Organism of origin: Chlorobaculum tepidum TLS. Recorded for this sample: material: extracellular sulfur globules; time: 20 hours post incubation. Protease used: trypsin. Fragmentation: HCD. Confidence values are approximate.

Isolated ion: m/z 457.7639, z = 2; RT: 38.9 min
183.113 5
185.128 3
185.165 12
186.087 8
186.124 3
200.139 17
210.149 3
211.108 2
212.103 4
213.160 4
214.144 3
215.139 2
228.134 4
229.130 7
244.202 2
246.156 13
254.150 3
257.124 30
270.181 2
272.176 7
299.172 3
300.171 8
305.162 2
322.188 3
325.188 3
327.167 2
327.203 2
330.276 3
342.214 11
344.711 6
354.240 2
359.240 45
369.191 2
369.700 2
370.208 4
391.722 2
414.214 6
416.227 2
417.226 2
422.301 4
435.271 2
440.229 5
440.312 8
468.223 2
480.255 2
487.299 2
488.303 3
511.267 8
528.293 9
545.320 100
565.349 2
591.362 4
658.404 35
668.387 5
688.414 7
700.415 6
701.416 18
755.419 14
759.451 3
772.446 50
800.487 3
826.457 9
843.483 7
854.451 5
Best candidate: AANLWLAR [99%]
Formula: C42H67N13O10; Calculated mass: 913.5134 Da; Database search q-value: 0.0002; Protein: Pentapeptide repeat family protein (CT0918, Q8KDX6); Protein positions: 134-141; Protein's organism: Chlorobaculum tepidum
Assignments:
183.113 5 unassigned
185.128 3 internal LA
185.165 12 unassigned
186.087 8 internal AN
186.124 3 unassigned
200.139 17 internal NL-CO
210.149 3 unassigned
211.108 2 unassigned
212.103 4 unassigned
213.160 4 unassigned
214.144 3 unassigned
215.139 2 unassigned
228.134 4 internal NL
229.130 7 a(3)
244.202 2 unassigned
246.156 13 y(2)
254.150 3 unassigned
257.124 30 b(3)
270.181 2 unassigned
272.176 7 internal LW-CO
299.172 3 internal ANL
300.171 8 internal LW
305.162 2 unassigned
322.188 3 unassigned
325.188 3 unassigned
327.167 2 unassigned
327.203 2 unassigned
330.276 3 unassigned
342.214 11 y(3)-NH3
344.711 6 unassigned
354.240 2 unassigned
359.240 45 y(3)
369.191 2 unassigned
369.700 2 unassigned
370.208 4 b(4)
391.722 2 unassigned
414.214 6 internal NLW
416.227 2 unassigned
417.226 2 unassigned
422.301 4 unassigned
435.271 2 unassigned
440.229 5 unassigned
440.312 8 unassigned
468.223 2 unassigned
480.255 2 unassigned
487.299 2 unassigned
488.303 3 unassigned
511.267 8 unassigned
528.293 9 y(4)-NH3
545.320 100 y(4)
565.349 2 unassigned
591.362 4 unassigned
658.404 35 y(5)
668.387 5 unassigned
688.414 7 unassigned
700.415 6 unassigned
701.416 18 unassigned
755.419 14 y(6)-NH3
759.451 3 unassigned
772.446 50 y(6)
800.487 3 unassigned
826.457 9 y(7)-NH3
843.483 7 y(7)
854.451 5 unassigned